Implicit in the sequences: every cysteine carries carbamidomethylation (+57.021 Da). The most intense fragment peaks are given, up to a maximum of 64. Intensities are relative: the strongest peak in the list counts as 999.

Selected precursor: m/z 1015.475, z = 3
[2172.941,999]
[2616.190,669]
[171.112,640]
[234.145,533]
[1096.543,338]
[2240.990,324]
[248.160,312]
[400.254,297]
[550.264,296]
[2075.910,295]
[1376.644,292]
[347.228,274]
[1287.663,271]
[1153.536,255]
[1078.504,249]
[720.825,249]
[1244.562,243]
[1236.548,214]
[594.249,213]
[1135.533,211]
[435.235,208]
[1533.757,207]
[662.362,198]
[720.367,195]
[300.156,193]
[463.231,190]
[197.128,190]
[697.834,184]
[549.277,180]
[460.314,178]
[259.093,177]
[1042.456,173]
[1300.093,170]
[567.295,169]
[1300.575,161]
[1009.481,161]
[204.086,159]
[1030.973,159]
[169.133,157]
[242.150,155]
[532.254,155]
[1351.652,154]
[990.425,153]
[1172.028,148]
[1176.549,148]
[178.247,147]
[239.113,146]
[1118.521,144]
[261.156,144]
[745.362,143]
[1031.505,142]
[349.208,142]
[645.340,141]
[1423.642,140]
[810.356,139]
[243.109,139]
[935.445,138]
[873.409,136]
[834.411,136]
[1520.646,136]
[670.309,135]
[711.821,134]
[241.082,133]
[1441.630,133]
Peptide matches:
* GLEEPVDEDDRIAQEHDRDYELATTK (prob. 90%)
Mods: none | Formula: C127H198N36O51 | Calculated monoisotopic mass: 3043.4007 Da | Bond coverage: 7 of 25 | Protein: Phospholipase A2-like domain-containing protein (g.30743, A0A1B6FSI9) | Protein positions: 98-123 | Precursor neutral mass: 3043.403 Da | Order not fixed by the main ion series: G1-L2, P5-D17, R18-Y20, E21-A23, T25-K26
Ions assigned: y22 = 2616.190 | b2 = 171.112 | y9 = 1096.543 | y2 = 248.160 | y6 = 662.362 | b3 = 300.156 | y22-NH3(2+) = 1300.093 | prec-H2O(3+) = 1009.481 | y3 = 349.208 | y6-NH3 = 645.340 | b13-NH3(2+) = 711.821

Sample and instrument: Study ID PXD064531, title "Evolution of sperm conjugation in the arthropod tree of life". Sample conditions: organism: Cuerna striata; material: spermatostyles (pooled from several males); extract: SDS-PAGE gel slice, in-gel tryptic digest; fraction: gel slice 2. The protease here was trypsin. The spectra were recorded on Orbitrap Fusion Lumos.